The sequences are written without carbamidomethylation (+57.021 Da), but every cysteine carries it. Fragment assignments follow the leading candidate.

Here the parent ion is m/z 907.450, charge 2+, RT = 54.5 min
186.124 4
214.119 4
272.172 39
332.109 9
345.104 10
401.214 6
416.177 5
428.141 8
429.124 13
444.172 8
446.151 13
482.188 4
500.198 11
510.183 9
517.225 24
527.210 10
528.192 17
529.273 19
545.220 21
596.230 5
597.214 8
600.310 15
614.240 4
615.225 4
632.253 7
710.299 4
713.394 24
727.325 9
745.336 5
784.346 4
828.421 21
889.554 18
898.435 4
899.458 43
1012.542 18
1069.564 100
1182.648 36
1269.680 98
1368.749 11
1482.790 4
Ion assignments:
- y_2, 272.172
- y_3, 401.214
- y_5, 529.273
- y_6, 600.310
- y_7, 713.394
- y_8, 828.421
- y_9, 899.458
- y_10, 1012.542
- y_11, 1069.564
- y_12, 1182.648
- y_13, 1269.680
- y_14, 1368.749
- y_15, 1482.790
- b_3, 332.109
- b_4, 446.151
- b_5, 545.220
- b_6, 632.253
- b_7, 745.336
- b_4-H2O, 428.141
- b_4-NH3, 429.124
- b_5-H2O, 527.210
- b_5-NH3, 528.192
- b_6-H2O, 614.240
- b_6-NH3, 615.225
- b_7-H2O, 727.325
- b_8-H2O, 784.346
- a_5, 517.225
- internal-NV-CO, 186.124
- internal-NV, 214.119
- internal-N[+0.9840]N[+0.9840]N, 345.104
- internal-N[+0.9840]NVS, 416.177
- internal-N[+0.9840]N[+0.9840]NV, 444.172
Possible identities:
#1 TN[+0.9840]N[+0.9840]NVSLGLADLAGAEPR, very high
Elemental formula: C75H124N22O30
Backbone bonds with an ion: 13 of 17
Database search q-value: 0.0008
Source protein: Photosystem II extrinsic protein V (psbV, Q55013)
Residues: 73-90
Protein's organism: Synechocystis sp.
Precursor neutral mass: 1812.885 Da
Residues whose order the peaks leave open: T1-N3, G14-A15, P17-R18

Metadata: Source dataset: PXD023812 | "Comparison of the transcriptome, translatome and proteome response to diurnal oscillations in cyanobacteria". The sample was prepared from Synechocystis sp. PCC 6803 substr. GT-I. Sample conditions: strain: PCC 6803 substrain GT-I; material: cells; medium: BG-11; setting: turbidostat photobioreactor, artificial day-night light regime, 7% CO2. Cleaved with trypsin. The peptide ions were fragmented by HCD; the mass spectrometer was Q Exactive HF.